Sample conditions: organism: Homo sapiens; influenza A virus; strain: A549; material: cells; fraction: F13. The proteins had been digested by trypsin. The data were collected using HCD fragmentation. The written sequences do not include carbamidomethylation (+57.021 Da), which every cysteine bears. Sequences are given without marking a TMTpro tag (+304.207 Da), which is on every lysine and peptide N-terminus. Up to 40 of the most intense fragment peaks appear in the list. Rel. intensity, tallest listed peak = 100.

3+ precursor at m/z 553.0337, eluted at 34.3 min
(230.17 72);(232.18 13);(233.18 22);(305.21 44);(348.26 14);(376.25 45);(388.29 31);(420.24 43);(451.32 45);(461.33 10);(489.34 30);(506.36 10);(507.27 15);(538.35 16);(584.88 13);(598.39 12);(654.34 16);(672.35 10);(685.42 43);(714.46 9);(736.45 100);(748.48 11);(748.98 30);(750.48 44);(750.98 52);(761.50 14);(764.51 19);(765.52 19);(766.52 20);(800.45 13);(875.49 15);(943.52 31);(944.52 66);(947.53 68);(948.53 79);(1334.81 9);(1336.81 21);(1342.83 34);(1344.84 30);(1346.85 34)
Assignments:
451.32  y1 +K
538.35  y2 +S
736.45  y4 +PT
584.88  y5(2+) +K
376.25  b1 +A
489.34  b2 +I
461.33  b3(2+) +K
348.26  a1
305.21  tag ion
Match: AIKPTSK
Confidence: 99%
Mods: only the fixed ones
Elemental formula: C57[13C]21H136N12[15N]6O19
Calculated monoisotopic mass: 1656.0756 Da
Precursor error: +2.2 ppm
Intensity explained: 26%
Cleavages seen: 5 of 6
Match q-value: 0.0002
Order not shown by the fragments: P4-T5